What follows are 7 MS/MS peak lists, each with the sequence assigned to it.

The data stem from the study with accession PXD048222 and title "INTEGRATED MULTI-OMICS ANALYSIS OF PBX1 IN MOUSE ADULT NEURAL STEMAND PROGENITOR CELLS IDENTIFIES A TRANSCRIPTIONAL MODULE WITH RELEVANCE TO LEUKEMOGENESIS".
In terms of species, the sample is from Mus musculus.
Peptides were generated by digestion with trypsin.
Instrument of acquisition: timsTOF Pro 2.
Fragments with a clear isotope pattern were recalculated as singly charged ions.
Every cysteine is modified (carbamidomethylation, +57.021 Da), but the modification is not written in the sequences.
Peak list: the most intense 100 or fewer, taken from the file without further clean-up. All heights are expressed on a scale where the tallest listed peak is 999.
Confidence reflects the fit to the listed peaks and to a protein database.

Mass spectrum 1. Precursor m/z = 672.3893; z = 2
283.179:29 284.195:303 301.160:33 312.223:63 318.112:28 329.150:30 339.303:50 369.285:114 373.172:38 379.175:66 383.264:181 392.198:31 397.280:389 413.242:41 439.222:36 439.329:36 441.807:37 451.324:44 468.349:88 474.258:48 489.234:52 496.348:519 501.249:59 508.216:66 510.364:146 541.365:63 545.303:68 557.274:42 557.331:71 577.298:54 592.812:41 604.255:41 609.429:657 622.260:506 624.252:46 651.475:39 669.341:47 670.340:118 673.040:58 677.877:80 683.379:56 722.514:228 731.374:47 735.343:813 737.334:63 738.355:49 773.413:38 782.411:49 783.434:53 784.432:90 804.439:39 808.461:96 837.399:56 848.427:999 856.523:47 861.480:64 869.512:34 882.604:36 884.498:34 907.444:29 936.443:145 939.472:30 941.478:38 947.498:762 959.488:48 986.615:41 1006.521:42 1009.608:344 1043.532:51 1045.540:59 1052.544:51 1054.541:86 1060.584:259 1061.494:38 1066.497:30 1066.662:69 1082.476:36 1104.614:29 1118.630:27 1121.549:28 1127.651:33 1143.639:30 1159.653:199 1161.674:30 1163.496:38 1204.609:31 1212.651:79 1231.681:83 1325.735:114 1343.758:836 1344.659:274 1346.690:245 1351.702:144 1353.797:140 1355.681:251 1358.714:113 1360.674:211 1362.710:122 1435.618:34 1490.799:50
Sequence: IAVLVLLNEM[Oxidation]GR - confident, 99%
Mods: oxidation on M10 | Residues whose order the peaks leave open: I1-A2, M10-R12
Peak annotations: 379.175: y3, 508.216: y4, 622.260: y5, 735.343: y6, 848.427: y7, 947.498: y8, 474.258: y8++, 1060.584: y9, 1159.653: y10, 284.195: b3, 397.280: b4, 496.348: b5, 609.429: b6, 722.514: b7, 604.255: y5-H2O, 784.432: y7-CH4SO, 369.285: a4, 383.264: internal AVLV, 439.329: internal LVLL

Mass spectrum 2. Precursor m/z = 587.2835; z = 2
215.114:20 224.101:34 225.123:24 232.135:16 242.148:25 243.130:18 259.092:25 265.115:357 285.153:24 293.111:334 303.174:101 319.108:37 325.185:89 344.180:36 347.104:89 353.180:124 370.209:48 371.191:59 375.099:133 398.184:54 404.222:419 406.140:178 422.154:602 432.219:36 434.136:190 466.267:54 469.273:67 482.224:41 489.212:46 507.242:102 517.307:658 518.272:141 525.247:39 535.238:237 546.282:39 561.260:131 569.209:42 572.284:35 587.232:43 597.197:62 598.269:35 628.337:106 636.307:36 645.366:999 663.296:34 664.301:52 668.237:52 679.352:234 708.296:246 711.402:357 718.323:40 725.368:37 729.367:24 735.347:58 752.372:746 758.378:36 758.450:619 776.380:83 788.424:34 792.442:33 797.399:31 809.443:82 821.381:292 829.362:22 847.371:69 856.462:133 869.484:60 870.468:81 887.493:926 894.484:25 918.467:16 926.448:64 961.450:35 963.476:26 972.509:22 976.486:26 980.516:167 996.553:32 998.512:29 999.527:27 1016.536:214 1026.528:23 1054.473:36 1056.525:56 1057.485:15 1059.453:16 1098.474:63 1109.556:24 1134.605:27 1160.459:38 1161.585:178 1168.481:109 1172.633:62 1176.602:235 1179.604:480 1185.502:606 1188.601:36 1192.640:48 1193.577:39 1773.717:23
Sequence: [Gln->pyro-Glu]-QAAVLM[Oxidation]EQER - probable, 90%
Mods: cyclisation to pyroglutamate on the N-terminus and oxidation on M6 | Residues whose order the peaks leave open: Q1-V4, Q8-R10
Peak annotations: 432.219: y3, 561.260: y4, 708.296: y5, 821.381: y6, 353.180: b4, 466.267: b5, 325.185: a4

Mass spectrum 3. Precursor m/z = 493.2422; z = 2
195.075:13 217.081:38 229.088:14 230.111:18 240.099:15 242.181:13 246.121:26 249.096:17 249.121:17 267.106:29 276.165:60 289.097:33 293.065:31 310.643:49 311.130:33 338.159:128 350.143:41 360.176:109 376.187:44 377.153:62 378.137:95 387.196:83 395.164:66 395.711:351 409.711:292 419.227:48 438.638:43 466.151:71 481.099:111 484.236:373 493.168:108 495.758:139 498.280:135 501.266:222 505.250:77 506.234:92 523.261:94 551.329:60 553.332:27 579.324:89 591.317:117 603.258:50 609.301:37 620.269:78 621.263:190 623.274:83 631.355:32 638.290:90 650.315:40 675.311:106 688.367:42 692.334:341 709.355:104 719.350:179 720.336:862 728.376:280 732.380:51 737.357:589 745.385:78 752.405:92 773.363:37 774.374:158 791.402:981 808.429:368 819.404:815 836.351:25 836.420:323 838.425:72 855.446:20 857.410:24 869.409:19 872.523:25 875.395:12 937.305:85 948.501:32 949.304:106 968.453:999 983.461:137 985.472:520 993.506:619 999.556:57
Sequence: QEHKDVVM - confident, 99%
Mods: none | Residues whose order the peaks leave open: none
Peak annotations: 591.317: y5, 728.376: y6, 857.410: y7, 395.164: b3, 523.261: b4, 638.290: b5, 737.357: b6, 836.420: b7, 240.099: b2-H2O, 377.153: b3-H2O, 378.137: b3-NH3, 505.250: b4-H2O, 506.234: b4-NH3, 620.269: b5-H2O, 621.263: b5-NH3, 310.643: b5-H2O++, 311.130: b5-NH3++, 719.350: b6-H2O, 720.336: b6-NH3, 360.176: b6-H2O++, 819.404: b7-NH3, 409.711: b7-H2O++, 230.111: a2, 808.429: a7, 484.236: p-H2O++, 985.472: p, 249.096: internal EH-H2O, 267.106: internal EH

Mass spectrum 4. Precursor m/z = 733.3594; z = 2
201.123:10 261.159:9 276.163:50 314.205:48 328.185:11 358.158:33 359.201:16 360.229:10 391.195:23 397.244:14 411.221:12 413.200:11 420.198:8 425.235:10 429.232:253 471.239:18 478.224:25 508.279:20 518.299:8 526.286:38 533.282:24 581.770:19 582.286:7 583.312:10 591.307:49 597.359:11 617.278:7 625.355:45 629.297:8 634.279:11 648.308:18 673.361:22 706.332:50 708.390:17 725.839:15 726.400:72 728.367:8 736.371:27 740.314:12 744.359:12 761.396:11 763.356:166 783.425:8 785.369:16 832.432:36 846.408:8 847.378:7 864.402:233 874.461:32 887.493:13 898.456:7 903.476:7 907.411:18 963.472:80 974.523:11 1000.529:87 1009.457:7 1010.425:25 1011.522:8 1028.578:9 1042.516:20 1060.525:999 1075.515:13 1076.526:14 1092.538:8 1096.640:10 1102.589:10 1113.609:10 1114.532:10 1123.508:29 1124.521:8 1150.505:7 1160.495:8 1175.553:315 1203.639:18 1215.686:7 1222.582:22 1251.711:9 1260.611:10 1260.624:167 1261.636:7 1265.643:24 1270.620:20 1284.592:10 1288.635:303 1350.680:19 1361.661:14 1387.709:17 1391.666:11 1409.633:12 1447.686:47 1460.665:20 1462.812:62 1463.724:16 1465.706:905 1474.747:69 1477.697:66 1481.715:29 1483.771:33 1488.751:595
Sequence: DKFNEALDIMNR - probable, 90%
Mods: none | Residues whose order the peaks leave open: N4-E5, M10-R12
Peak annotations: 420.198: y3, 533.282: y4, 648.308: y5, 761.396: y6, 832.432: y7, 1075.515: y9, 1222.582: y10, 1350.680: y11, 391.195: b3, 634.279: b5, 744.359: y6-NH3, 1465.706: p, 1076.526: y9 M+1

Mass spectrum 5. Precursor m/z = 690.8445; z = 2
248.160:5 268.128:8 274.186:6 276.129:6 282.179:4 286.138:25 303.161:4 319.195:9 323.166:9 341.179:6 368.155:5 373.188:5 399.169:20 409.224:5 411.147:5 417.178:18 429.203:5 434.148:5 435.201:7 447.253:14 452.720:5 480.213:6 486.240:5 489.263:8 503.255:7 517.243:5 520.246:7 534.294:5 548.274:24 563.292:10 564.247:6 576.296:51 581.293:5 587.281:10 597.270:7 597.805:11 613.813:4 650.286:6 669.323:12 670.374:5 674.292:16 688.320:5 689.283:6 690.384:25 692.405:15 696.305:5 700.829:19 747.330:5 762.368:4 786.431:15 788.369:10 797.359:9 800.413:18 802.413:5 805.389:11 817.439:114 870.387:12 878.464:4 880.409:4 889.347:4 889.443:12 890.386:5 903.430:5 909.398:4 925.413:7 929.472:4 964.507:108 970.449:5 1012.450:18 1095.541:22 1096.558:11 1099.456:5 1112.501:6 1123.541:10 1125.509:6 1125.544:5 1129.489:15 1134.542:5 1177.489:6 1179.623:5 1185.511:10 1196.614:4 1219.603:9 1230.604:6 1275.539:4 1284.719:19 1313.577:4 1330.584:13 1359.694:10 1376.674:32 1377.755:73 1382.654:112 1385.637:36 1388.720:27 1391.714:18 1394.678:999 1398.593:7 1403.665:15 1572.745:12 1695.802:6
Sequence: EGVMFQIEQATK - confident, 99%
Mods: none | Residues whose order the peaks leave open: E1-G2, Q6-I7, T11-K12
Peak annotations: 248.160: y2, 319.195: y3, 447.253: y4, 576.296: y5, 817.439: y7, 409.224: y7++, 964.507: y8, 1095.541: y9, 548.274: y9++, 597.805: y10++, 286.138: b3, 417.178: b4, 564.247: b5, 805.389: b7, 800.413: y7-NH3, 268.128: b3-H2O, 399.169: b4-H2O, 674.292: b6-H2O, 788.369: b7-NH3, 435.201: internal GVMF

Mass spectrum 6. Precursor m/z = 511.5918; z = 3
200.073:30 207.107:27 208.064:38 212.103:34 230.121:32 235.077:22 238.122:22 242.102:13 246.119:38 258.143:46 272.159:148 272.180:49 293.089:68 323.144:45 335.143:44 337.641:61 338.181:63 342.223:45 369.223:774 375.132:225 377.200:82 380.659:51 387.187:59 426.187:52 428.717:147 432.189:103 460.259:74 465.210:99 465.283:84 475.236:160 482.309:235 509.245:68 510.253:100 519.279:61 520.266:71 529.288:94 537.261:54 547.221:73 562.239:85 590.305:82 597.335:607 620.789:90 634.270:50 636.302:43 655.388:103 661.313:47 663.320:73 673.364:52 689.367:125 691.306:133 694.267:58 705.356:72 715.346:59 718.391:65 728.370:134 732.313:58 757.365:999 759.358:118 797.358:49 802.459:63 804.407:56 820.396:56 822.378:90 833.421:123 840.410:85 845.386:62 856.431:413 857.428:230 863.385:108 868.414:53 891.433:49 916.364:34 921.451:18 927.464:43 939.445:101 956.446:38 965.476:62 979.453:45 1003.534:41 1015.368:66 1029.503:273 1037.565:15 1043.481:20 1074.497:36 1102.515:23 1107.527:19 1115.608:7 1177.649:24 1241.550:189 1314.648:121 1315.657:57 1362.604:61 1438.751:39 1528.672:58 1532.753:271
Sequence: AFSHSSNLTLHYR - probable, 90%
Mods: none | Residues whose order the peaks leave open: A1-F2, S3-S5, S6-N7, T9-L10, Y12-R13
Peak annotations: 338.181: y2, 475.236: y3, 238.122: y3++, 689.367: y5, 802.459: y6, 1003.534: y8, 1314.648: y11, 537.261: y9-NH3++, 1532.753: p, 1315.657: y11 M+1

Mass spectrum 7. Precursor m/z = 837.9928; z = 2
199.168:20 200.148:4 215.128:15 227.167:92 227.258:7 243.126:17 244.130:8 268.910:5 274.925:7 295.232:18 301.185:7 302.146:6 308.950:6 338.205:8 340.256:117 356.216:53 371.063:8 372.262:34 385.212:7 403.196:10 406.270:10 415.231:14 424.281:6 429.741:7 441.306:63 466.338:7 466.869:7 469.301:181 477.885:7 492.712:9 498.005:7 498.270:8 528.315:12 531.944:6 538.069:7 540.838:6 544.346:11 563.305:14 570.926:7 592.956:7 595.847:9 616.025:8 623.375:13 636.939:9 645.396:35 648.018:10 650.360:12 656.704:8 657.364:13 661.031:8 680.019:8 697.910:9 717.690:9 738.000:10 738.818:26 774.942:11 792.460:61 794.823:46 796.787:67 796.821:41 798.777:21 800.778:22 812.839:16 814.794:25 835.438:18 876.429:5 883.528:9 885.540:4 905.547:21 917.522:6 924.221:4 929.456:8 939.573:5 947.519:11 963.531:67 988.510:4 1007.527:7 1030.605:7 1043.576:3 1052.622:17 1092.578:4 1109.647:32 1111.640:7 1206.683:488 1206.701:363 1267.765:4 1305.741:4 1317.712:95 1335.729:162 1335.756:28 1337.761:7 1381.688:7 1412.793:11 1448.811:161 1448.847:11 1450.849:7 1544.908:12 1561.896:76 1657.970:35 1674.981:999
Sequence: ILIEPGFLFTTAKPK - confident, 99%
Mods: none | Residues whose order the peaks leave open: T11-A12, K13-K15
Peak annotations: 372.262: y3, 544.346: y5, 645.396: y6, 792.460: y7, 905.547: y8, 1052.622: y9, 1109.647: y10, 1206.683: y11, 1335.729: y12, 1448.811: y13, 1561.896: y14, 340.256: b3, 469.301: b4, 623.375: b6, 883.528: b8, 1030.605: b9, 1317.712: y12-H2O, 441.306: a4, 1674.981: p, 301.185: internal TAK, 338.205: internal LIE-H2O, 356.216: internal LIE, 415.231: internal PGFL